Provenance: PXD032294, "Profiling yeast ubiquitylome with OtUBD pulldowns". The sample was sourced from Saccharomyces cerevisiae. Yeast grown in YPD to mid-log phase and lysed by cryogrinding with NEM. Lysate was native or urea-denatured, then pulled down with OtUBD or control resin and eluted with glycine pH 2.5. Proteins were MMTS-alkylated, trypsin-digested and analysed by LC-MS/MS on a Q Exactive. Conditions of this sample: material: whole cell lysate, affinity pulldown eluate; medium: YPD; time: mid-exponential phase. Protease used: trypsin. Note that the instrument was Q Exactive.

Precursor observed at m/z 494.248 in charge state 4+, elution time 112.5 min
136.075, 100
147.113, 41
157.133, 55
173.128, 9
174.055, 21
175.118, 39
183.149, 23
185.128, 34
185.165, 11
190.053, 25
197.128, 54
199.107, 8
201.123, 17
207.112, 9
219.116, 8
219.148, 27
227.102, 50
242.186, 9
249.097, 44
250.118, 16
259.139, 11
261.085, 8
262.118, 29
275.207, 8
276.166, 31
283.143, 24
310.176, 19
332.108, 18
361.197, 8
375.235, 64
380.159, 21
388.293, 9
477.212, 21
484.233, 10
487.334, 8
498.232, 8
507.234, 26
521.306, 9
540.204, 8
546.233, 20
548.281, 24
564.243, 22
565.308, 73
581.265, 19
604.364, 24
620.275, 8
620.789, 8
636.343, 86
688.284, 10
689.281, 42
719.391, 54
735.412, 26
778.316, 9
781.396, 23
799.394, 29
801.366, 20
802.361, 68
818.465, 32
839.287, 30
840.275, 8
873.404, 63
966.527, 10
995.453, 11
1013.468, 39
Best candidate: EKDHVEGFAPEVAW(kyn)VTR - 0.40; alternatively other - 0.60
Interpreted peaks:
- y1, 175.12
- y2, 276.17
- y3, 375.24
- y4, 565.31
- y5, 636.34
- y6, 735.41
- b9, 1013.47
- b9 2+, 507.23
- y2-NH3, 259.14
- y4-NH3, 548.28
- b9-H2O, 995.45
- b9-H2O 2+, 498.23